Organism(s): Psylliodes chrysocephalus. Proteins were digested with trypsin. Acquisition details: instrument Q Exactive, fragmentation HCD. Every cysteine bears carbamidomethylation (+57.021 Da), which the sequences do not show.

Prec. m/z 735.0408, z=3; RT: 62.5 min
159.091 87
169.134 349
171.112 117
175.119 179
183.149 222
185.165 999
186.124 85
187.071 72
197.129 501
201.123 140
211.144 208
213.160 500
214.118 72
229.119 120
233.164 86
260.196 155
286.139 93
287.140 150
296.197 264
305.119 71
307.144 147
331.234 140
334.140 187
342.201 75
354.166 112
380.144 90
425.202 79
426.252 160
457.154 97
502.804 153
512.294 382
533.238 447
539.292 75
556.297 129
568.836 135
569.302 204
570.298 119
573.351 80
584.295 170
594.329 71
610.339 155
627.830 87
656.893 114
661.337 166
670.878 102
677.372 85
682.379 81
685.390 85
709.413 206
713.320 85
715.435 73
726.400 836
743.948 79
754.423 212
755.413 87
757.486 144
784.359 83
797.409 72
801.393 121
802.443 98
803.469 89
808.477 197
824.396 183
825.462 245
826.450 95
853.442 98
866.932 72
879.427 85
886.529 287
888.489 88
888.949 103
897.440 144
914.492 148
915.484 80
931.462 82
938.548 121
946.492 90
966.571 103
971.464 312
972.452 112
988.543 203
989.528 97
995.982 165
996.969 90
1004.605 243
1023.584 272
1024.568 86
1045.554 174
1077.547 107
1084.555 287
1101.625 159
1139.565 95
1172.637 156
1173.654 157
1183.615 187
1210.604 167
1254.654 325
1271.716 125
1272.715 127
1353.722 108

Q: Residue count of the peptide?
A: A total of 18 residues.

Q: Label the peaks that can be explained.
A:
- y2, 307.14
- y4, 533.24
- y5, 661.34
- y6, 824.40
- y7, 971.46
- y8, 1084.56
- y9, 1183.62
- y10, 1254.65
- y10^2, 627.83
- y11, 1353.72
- y11^2, 677.37
- y14^2, 866.93
- y15^2, 931.46
- y16^2, 995.98
- b2, 213.16
- b3, 342.20
- a2, 185.17
- internal TDY, 380.14

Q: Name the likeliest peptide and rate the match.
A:
1. IVEETDYVAVLFYKPECK | 99%
Likely co-fragmented peptide: EGFLHEAILEALK, charge 2, m/z 735.40; its peaks: b2 187.07, y2 260.20, y3 331.23, b3 334.14, b6 713.32, y7 757.49, b7 784.36, y8 886.53, b8 897.44, y9 1023.58, b10 1139.57, b11 1210.60